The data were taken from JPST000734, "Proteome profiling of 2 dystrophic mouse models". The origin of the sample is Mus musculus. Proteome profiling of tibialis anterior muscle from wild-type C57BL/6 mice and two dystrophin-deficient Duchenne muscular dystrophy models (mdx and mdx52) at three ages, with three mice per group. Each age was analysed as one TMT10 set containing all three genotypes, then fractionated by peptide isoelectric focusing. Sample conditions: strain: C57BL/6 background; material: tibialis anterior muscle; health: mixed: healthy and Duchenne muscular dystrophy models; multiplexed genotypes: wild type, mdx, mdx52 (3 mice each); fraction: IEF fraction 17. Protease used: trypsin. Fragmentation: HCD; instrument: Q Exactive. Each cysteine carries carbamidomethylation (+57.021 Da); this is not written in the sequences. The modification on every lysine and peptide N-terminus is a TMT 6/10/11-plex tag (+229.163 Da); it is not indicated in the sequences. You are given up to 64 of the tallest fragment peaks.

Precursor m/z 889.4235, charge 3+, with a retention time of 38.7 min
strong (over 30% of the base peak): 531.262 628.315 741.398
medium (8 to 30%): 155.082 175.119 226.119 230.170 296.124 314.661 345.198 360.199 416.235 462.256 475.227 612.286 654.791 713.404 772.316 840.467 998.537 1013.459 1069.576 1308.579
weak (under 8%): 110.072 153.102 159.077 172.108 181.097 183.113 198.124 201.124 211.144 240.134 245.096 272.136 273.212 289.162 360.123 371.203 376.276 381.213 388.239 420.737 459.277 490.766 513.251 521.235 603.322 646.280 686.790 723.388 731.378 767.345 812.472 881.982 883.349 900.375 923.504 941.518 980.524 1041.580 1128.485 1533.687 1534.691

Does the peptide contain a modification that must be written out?
Yes. To report: oxidation on M14.

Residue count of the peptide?
Peptide length = 23 residues.

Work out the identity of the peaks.
175.119 -> y(1), 289.162 -> y(2), 360.199 -> y(3), 475.227 -> y(4), 612.286 -> y(5), 772.316 -> y(6), 900.375 -> y(7), 1013.459 -> y(8), 1128.485 -> y(9), 686.790 -> y(11)++, 345.198 -> b(1), 416.235 -> b(2), 531.262 -> b(3), 628.315 -> b(4), 741.398 -> b(5), 840.467 -> b(6), 941.518 -> b(7), 998.537 -> b(8), 1069.576 -> b(9), 272.136 -> y(2)-NH3, 883.349 -> y(7)-NH3, 1308.579 -> y(11)-CH4SO, 654.791 -> y(11)-CH4SO++, 1533.687 -> y(14)-CH4SO, 513.251 -> b(3)-H2O, 723.388 -> b(5)-H2O, 923.504 -> b(7)-H2O, 980.524 -> b(8)-H2O, 388.239 -> a(2), 713.404 -> a(5), 812.472 -> a(6), 1041.580 -> a(9), 155.082 -> internal PG, 159.077 -> internal TG, 183.113 -> internal VT-H2O, 201.124 -> internal VT, 211.144 -> internal PL, 226.119 -> internal GAP, 245.096 -> internal PM[Oxidation], 360.123 -> internal PM[Oxidation]D, 110.072 -> imm(H), 230.170 -> cleaved tag, 1534.691 -> y(14)-CH4SO 13C

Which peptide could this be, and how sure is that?
DADPLVTGAPGAPM[Oxidation]DLQCHDANR [99%]